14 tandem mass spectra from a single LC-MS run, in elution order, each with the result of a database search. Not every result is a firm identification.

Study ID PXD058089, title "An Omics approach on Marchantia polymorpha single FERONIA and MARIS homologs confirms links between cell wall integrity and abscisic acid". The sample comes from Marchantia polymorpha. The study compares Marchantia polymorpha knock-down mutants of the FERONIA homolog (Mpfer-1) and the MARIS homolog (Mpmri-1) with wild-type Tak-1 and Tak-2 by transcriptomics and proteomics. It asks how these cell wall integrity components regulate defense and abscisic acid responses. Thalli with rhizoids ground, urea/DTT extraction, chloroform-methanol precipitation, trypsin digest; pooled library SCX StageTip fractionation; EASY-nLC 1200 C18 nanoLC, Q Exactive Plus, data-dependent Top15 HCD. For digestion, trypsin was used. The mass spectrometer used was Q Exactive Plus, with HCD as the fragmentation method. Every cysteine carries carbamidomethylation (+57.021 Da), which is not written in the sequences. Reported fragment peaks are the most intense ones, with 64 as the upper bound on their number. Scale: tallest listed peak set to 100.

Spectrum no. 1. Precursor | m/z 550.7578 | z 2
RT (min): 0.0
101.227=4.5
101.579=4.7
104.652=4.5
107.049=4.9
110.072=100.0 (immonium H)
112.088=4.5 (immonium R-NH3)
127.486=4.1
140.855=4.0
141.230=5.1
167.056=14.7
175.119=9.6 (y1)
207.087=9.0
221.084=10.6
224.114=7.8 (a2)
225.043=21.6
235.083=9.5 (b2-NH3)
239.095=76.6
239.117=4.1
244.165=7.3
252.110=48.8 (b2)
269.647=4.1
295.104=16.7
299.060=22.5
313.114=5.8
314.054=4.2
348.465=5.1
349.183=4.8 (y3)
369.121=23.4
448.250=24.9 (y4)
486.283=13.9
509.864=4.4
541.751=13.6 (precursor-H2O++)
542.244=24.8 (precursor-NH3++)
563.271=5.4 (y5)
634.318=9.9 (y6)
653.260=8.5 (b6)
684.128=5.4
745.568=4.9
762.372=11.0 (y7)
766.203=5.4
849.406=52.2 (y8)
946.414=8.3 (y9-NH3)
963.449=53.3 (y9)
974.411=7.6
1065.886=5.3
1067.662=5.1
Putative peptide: HNSQADVSSR - high, 99%
Mass error: +0.4 ppm; Bonds covered: 8 of 9; Residues the ladder does not order: none

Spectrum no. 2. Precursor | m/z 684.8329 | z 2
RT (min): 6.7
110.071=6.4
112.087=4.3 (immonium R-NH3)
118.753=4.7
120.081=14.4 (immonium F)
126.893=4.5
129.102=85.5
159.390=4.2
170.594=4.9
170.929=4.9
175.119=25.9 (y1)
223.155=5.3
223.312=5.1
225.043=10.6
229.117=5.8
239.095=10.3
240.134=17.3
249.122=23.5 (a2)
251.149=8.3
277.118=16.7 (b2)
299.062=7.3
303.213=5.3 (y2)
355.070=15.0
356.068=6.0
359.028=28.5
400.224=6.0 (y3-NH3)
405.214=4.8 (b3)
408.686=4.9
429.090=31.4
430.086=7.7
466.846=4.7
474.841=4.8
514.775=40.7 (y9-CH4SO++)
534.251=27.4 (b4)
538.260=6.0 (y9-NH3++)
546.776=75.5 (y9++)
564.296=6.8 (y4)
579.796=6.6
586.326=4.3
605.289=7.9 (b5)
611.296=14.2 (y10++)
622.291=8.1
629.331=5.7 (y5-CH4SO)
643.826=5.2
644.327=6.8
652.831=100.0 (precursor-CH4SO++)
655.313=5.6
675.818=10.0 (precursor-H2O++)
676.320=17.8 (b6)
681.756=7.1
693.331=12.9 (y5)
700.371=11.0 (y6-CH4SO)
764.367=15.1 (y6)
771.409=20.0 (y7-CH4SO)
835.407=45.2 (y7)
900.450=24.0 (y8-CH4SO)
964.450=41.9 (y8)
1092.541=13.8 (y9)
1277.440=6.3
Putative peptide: FEKEAAEM(ox)NKR - high, 99%
Mass error: +0.7 ppm; Bonds covered: 9 of 10; Residues the ladder does not order: M8-N9

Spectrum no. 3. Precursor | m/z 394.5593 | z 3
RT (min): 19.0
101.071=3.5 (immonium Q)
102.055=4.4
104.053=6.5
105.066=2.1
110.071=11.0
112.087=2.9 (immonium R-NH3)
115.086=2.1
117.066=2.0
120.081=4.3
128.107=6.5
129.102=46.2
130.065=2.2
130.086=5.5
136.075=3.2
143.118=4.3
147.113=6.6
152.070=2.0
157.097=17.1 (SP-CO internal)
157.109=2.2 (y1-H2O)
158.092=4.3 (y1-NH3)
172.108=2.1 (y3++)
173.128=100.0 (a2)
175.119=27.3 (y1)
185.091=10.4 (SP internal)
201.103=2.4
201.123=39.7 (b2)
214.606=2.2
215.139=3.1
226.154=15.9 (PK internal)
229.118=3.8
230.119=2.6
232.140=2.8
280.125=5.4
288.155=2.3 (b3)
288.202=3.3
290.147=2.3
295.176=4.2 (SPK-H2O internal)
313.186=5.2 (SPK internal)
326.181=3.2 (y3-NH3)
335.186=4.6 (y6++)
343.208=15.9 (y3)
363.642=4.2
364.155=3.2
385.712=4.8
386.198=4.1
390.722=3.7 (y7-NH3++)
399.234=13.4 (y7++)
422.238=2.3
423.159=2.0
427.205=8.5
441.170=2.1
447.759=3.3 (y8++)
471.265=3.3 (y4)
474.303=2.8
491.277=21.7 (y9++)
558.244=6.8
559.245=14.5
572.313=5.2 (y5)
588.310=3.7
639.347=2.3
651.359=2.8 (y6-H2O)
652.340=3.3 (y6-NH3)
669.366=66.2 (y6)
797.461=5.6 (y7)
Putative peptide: SISPKPTQPAR - high, 99%
Mass error: -0.3 ppm; Bonds covered: 8 of 10; Residues the ladder does not order: S1-I2, P9-A10

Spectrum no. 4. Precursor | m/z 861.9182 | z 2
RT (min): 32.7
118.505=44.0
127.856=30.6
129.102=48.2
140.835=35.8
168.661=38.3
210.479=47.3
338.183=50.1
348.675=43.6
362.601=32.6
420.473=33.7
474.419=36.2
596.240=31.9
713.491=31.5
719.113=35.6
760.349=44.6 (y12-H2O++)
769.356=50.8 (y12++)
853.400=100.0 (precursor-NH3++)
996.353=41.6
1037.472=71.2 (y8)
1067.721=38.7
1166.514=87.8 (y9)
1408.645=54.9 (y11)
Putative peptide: GKENKEDVLNEEYR - fairly high, 90%
Mass error: -0.1 ppm; Bonds covered: 4 of 13; Residues the ladder does not order: G1-K2, N4-K5, D7-R14

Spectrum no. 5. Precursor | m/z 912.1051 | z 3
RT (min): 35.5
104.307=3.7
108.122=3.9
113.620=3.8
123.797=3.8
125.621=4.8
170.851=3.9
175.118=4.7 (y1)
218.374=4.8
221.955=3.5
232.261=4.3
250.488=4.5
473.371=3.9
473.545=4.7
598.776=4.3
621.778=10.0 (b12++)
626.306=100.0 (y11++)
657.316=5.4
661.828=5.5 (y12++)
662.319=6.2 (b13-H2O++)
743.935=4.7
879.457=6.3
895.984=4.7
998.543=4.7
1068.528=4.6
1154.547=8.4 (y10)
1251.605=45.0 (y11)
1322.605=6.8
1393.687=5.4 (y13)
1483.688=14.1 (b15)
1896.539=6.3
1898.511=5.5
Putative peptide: GKGPVQDEESSQVAAPPTSHQTQAER - low, 60%; alternatively something unlisted - low, 40%

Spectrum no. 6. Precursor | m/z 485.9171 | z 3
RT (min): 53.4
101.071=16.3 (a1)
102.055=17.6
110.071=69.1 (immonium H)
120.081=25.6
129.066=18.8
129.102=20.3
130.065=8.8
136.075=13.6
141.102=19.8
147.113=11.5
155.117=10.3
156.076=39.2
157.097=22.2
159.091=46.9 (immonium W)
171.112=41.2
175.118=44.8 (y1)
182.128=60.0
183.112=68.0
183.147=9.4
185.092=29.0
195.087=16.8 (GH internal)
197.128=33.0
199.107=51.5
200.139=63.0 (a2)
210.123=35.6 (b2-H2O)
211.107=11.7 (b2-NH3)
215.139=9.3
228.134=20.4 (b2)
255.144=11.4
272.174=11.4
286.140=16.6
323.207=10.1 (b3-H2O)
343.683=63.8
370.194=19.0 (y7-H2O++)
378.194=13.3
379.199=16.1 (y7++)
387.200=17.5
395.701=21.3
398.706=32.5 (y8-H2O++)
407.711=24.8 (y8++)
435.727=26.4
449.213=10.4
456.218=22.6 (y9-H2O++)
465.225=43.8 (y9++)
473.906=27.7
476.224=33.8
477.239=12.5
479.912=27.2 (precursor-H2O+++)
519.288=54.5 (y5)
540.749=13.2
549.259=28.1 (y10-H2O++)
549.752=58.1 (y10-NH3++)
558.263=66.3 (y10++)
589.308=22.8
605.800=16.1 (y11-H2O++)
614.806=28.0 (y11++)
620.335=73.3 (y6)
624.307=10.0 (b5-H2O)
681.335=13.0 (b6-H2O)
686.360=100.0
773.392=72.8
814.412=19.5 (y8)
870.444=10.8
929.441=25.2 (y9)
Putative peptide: QVIWDGHTGSISR - high, 99%
Mass error: +2.0 ppm; Bonds covered: 8 of 12; Residues the ladder does not order: Q1-V2, G9-S12

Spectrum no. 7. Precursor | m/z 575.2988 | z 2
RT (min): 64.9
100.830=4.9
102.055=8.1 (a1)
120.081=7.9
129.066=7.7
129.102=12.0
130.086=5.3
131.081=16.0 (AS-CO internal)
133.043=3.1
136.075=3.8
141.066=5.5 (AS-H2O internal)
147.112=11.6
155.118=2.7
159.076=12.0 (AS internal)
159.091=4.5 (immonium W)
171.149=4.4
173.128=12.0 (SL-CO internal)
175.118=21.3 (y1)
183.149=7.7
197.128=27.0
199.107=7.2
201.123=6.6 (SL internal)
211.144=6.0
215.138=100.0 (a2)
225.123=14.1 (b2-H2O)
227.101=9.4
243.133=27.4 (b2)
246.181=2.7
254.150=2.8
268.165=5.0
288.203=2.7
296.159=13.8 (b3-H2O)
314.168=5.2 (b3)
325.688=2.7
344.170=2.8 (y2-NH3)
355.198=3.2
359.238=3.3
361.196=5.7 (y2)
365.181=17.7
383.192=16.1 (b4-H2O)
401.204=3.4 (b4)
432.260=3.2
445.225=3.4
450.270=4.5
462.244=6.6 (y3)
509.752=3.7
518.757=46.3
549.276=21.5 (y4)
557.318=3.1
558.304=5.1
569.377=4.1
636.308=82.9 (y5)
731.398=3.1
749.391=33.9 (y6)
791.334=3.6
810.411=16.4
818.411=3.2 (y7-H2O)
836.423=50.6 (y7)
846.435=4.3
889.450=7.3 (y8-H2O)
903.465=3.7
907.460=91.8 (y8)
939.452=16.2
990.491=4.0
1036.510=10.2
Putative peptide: EIASLSSTWR - high, 99%
Mass error: +0.4 ppm; Bonds covered: 8 of 9; Residues the ladder does not order: E1-I2

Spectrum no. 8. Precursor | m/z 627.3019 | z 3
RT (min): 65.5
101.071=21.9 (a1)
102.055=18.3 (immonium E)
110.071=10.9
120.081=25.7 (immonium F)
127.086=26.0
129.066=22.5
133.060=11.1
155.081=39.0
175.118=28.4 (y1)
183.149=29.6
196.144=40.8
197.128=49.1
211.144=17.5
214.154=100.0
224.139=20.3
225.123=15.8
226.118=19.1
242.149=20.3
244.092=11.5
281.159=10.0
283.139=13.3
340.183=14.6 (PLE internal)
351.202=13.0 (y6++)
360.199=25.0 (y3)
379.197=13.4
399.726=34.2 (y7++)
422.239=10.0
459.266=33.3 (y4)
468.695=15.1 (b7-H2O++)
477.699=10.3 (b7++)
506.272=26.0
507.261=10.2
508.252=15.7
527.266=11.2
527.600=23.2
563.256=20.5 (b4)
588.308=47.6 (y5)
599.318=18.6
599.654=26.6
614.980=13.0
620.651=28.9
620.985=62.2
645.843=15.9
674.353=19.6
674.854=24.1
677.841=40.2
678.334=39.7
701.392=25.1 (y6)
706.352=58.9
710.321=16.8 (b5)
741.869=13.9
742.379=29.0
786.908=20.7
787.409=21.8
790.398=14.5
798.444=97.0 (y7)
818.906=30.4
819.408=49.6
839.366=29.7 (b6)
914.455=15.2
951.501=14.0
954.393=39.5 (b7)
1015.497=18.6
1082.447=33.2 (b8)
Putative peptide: QRYDFEDQPLEVGQR - high, 99%
Mass error: -1.2 ppm; Bonds covered: 10 of 14; Residues the ladder does not order: Q1-D4, G13-Q14

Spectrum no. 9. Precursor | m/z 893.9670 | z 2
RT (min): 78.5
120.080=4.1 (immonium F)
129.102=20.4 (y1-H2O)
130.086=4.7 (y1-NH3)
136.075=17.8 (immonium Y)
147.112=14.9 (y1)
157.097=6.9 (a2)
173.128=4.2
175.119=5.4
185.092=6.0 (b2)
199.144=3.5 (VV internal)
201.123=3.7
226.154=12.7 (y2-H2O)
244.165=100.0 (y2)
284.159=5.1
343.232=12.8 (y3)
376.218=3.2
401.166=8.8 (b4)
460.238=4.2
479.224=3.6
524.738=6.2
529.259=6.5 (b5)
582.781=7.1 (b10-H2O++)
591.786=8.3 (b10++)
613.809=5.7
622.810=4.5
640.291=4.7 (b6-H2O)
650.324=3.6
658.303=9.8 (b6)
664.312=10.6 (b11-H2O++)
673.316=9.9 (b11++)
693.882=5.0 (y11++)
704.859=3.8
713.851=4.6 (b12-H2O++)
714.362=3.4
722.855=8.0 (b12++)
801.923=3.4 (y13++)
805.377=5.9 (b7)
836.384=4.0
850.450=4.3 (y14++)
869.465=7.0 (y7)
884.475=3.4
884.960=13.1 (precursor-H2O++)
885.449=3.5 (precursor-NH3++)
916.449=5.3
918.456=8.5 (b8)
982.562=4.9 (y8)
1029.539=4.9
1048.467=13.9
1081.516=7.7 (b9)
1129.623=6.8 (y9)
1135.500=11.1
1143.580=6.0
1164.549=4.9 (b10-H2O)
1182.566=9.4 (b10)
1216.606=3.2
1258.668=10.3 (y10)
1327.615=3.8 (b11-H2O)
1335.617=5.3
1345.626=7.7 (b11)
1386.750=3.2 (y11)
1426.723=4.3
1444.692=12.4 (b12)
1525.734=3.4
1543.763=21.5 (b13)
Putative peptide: SPTDKEFLYTYVVPK - high, 99%
Mass error: +0.3 ppm; Bonds covered: 13 of 14; Residues the ladder does not order: T3-D4

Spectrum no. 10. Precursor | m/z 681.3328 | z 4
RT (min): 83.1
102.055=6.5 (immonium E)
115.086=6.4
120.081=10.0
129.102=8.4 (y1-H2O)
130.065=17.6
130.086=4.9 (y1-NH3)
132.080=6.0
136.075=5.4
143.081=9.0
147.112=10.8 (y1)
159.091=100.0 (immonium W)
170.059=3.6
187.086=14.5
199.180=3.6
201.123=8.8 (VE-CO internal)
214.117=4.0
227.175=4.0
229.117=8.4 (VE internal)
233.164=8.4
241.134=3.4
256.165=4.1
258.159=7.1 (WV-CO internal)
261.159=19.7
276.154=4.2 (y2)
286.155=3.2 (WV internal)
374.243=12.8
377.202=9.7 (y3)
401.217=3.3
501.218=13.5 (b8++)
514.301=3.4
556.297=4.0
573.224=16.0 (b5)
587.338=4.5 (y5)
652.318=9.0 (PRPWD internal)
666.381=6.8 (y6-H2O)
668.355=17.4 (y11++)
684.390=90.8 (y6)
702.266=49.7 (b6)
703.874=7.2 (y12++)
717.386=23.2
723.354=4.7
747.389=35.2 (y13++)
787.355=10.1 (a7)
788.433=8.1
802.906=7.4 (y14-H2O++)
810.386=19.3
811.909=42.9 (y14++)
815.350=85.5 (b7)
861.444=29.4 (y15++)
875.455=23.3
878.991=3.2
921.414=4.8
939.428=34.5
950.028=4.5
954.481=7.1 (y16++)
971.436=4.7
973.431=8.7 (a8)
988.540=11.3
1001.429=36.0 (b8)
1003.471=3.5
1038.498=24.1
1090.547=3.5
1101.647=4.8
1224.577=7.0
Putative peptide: RDDADELWVESAPRPWDPPLTEK - high, 99%
Mass error: -0.5 ppm; Bonds covered: 13 of 22; Residues the ladder does not order: R1-D5, P13-D17, P19-L20

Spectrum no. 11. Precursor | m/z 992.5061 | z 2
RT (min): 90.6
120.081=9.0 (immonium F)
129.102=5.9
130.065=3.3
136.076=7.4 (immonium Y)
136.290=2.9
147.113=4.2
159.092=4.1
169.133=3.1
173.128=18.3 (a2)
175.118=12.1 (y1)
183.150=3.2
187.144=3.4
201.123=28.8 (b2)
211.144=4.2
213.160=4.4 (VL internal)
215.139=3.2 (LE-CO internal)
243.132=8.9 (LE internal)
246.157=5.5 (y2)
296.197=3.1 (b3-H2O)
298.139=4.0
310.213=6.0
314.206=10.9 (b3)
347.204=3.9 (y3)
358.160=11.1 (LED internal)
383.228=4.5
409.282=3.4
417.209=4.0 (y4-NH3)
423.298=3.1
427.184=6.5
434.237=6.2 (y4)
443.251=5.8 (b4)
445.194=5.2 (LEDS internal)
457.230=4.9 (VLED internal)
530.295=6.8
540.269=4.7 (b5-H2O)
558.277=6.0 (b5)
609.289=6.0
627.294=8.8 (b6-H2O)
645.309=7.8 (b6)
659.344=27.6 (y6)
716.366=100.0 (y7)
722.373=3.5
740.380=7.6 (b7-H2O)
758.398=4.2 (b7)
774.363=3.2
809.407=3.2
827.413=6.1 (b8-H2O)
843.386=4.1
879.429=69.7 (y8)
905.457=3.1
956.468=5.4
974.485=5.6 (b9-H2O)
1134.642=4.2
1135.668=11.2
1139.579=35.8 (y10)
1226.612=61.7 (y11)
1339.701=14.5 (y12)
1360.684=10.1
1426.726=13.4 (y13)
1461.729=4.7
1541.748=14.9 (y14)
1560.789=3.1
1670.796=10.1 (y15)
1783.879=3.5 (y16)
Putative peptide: TVLEDSLSFLYGPQSTAR - high, 99%
Mass error: +1.4 ppm; Bonds covered: 14 of 17; Residues the ladder does not order: T1-V2, F9-L10, P13-Q14

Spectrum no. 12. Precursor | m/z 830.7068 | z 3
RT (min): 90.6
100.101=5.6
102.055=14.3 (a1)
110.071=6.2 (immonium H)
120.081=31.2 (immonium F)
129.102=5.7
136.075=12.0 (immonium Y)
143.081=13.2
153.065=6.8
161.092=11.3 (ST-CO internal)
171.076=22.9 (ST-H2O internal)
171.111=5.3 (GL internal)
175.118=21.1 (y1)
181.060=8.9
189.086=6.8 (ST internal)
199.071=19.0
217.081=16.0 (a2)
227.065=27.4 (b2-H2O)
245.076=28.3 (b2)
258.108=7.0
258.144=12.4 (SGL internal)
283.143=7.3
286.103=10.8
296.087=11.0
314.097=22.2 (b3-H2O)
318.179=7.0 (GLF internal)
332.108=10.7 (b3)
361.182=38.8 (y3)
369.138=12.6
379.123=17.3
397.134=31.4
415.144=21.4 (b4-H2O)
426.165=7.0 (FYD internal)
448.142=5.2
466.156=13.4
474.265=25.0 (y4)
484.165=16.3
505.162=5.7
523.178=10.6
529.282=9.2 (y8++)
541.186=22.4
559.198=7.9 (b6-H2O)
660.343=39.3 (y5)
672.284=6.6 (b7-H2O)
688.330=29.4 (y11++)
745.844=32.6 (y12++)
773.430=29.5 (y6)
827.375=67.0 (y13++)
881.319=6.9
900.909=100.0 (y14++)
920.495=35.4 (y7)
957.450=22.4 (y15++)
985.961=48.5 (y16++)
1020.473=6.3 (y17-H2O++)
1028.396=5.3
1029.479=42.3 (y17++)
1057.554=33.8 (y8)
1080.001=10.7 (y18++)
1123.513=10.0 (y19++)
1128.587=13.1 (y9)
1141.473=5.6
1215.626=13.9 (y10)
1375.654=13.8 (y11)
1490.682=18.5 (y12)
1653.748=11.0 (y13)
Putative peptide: EDSTSGLFYDCSAHFLWIGER - high, 99%
Mass error: +1.1 ppm; Bonds covered: 18 of 20; Residues the ladder does not order: E1-D2, G19-E20

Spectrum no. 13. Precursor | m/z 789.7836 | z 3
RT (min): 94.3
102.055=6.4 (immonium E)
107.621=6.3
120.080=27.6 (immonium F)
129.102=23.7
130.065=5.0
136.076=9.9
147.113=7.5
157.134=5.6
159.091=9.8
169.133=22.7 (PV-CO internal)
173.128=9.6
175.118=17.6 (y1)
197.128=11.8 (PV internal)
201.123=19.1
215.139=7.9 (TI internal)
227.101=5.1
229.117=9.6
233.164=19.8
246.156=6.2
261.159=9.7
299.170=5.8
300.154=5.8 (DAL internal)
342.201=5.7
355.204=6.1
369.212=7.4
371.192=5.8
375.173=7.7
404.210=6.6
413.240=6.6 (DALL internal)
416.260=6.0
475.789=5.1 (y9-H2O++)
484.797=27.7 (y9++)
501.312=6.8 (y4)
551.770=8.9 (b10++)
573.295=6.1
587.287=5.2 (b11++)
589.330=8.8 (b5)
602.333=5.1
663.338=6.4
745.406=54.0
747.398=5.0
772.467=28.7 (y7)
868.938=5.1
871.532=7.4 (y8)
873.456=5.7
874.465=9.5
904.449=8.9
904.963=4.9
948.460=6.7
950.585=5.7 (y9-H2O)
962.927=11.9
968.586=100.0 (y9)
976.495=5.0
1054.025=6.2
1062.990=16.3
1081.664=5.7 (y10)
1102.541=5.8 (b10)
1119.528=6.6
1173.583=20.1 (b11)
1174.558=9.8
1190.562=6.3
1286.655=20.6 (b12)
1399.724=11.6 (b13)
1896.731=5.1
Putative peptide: KLAEFPVSDDALLPVGTILNVR - fairly high, 90%
Mass error: +3.4 ppm; Bonds covered: 9 of 21; Residues the ladder does not order: K1-F5, P6-D10, G16-I18, L19-V21

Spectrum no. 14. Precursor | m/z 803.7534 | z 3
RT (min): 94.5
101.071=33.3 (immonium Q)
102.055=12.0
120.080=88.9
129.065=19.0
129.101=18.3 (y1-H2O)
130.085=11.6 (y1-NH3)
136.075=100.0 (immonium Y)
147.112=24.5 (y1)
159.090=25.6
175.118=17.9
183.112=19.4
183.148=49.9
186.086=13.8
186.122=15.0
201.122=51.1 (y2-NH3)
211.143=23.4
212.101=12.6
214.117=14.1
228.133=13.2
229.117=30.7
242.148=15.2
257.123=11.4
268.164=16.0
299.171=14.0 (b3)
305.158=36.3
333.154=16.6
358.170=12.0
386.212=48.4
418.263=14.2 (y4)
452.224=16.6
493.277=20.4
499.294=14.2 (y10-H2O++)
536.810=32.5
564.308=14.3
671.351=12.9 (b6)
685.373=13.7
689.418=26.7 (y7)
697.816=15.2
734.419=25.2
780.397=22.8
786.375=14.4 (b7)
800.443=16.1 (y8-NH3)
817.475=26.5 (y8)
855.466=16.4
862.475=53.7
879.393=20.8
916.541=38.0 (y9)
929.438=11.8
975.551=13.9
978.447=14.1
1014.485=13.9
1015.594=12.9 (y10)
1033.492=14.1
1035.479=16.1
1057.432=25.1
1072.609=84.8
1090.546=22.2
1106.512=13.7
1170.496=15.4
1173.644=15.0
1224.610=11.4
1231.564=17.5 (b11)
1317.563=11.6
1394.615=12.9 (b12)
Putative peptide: LGQMLQDPYANYVVQSALTVAK - fairly high, 90%
Mass error: -1.1 ppm; Bonds covered: 10 of 21; Residues the ladder does not order: L1-Q3, M4-Q6, P8-N11, S16-L18, T19-A21